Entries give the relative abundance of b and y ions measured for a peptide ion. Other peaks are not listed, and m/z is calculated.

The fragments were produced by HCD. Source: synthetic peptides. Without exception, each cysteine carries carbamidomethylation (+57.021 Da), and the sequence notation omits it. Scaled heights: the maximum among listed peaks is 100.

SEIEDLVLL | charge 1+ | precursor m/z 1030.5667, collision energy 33
217.082[63] [b2] 245.186[10] [y2] 330.166[70] [b3] 459.209[25] [b4] 574.235[100] [b5] 687.320[46] [b6] 786.388[14] [b7]

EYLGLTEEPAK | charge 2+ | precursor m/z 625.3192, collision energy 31
147.113[6] [y1] 218.150[3] [y2] 293.113[39] [b2] 315.203[52] [y3] 406.197[1] [b3] 444.245[13] [y4] 463.219[3] [b4] 479.266[1] [y9^2] 573.288[13] [y5] 674.336[65] [y6]
787.420[19] [y7] 844.441[100] [y8] 957.525[44] [y9]

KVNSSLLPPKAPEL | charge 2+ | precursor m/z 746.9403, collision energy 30
132.102[2] [y1] 228.171[3] [b2] 261.145[4] [y2] 342.214[2] [b3] 358.197[100] [y3] 429.234[16] [y4] 516.278[3] [b5] 557.329[2] [y5] 568.345[7] [b11^2] 616.872[2] [b12^2]
629.362[10] [b6] 654.382[6] [y6] 681.393[7] [b13^2] 742.446[57] [b7] 751.435[91] [y7] 839.499[4] [b8] 864.519[7] [y8] 936.551[1] [b9] 977.603[2] [y9] 1064.646[6] [b10]
1135.683[20] [b11] 1151.667[2] [y11] 1265.710[4] [y12] 1364.778[1] [y13]

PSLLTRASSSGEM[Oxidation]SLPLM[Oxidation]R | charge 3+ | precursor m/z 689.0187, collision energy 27
175.119[10] [y1] 185.092[22] [b2] 266.649[17] [y4^2] 298.176[11] [b3] 323.191[3] [y5^2] 411.260[6] [b4] 413.743[4] [b8^2] 435.238[5] [y3] 440.225[8] [y7^2] 532.291[100] [y4]
593.807[20] [b12^2] 645.375[13] [y5] 667.324[29] [b13^2] 710.840[19] [b14^2] 732.407[31] [y6] 739.446[4] [b7] 767.383[9] [b15^2] 826.478[5] [b8] 827.898[19] [y15^2] 879.443[9] [y7]
884.440[19] [y16^2] 913.510[6] [b9] 940.982[30] [y17^2] 984.498[37] [y18^2] 1000.542[10] [b10] 1057.564[10] [b11] 1186.606[16] [b12] 1333.642[3] [b13] 1533.758[4] [b15]

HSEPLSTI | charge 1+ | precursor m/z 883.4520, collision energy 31
132.102[3] [y1] 225.098[55] [b2] 233.150[7] [y2] 320.182[11] [y3] 354.141[100] [b3] 433.266[4] [y4] 451.194[8] [b4] 530.318[92] [y5] 564.278[41] [b5] 651.310[13] [b6]
659.361[9] [y6] 752.357[15] [b7]

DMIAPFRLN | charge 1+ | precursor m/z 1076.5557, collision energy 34
133.061[5] [y1] 247.075[24] [b2] 360.159[26] [b3] 402.246[6] [y3] 431.196[9] [b4] 646.367[14] [y5] 717.404[11] [y6] 831.418[39] [b7] 944.502[48] [b8] 961.529[100] [y8]

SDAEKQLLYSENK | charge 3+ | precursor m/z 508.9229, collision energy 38
131.081[10] [y2^2] 147.113[18] [y1] 203.066[48] [b2] 261.156[74] [y2] 274.103[21] [b3] 320.650[1] [y5^2] 330.153[2] [b6^2] 390.198[14] [y3] 403.146[20] [b4] 477.230[82] [y4]
531.241[17] [b5] 561.811[2] [y9^2] 640.294[100] [y5] 659.299[65] [b6] 753.378[25] [y6] 772.384[40] [b7] 866.462[15] [y7] 885.468[4] [b8] 994.520[5] [y8] 1122.615[2] [y9]

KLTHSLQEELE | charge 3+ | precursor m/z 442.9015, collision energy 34
148.060[100] [y1] 242.186[4] [b2] 261.145[11] [y2] 284.166[2] [b5^2] 340.708[5] [b6^2] 343.234[2] [b3] 404.737[23] [b7^2] 469.259[31] [b8^2] 480.293[7] [b4] 533.780[16] [b9^2]
567.325[5] [b5] 680.409[7] [b6] 808.468[5] [b7] 937.510[6] [b8] 1066.553[7] [b9]

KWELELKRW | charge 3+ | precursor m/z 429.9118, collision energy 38
205.097[6] [y1] 245.150[4] [y3^2] 301.692[36] [y4^2] 315.182[7] [b2] 361.198[68] [y2] 366.214[4] [y5^2] 422.756[14] [y6^2] 444.224[17] [b3] 487.277[9] [y7^2] 489.293[100] [y3]
557.308[9] [b4] 580.317[5] [y8^2] 602.377[67] [y4] 686.351[2] [b5] 731.420[47] [y5] 844.504[52] [y6] 973.547[38] [y7]

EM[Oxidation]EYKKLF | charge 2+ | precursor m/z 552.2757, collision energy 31
166.086[100] [y1] 277.085[19] [b2] 279.170[34] [y2] 406.128[12] [b3] 407.265[37] [y3] 414.237[12] [y6^2] 469.736[32] [b7^2] 487.754[22] [y7^2] 535.360[37] [y4] 698.424[25] [y5]
825.381[23] [b6] 827.466[33] [y6] 938.465[15] [b7]